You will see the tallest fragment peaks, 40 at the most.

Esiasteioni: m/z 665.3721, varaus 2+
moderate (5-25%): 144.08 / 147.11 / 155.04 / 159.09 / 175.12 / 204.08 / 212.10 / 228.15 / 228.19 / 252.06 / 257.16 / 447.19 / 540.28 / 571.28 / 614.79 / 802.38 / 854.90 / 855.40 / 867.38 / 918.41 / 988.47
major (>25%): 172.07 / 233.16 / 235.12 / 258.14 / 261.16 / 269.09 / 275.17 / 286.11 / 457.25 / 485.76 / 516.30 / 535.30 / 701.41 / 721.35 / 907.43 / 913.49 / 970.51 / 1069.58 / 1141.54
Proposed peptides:
* FLVGPDGKPIMR | high, 99%
Calculated mass: 1328.7275 Da
Matched intensity: 40%
Protein: Glutathione peroxidase (GPX3, A0A9L0SW24)
Residues: 193-204
Stretches of unproven order: F1-L2, P5-D6, G7-K8, P9-M11
Identified fragments: {"y1": 175.12, "a2": 233.16, "b2": 261.16, "y8++": 457.25, "y9++": 485.76, "y4": 516.30, "y10++": 535.30, "y6": 701.41, "y8": 913.49, "y9": 970.51, "y10": 1069.58}

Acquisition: Sample origin: Equus caballus. Sample details: material: seminal plasma. Protein digestion was performed with trypsin. Acquired on Q Exactive HF with HCD.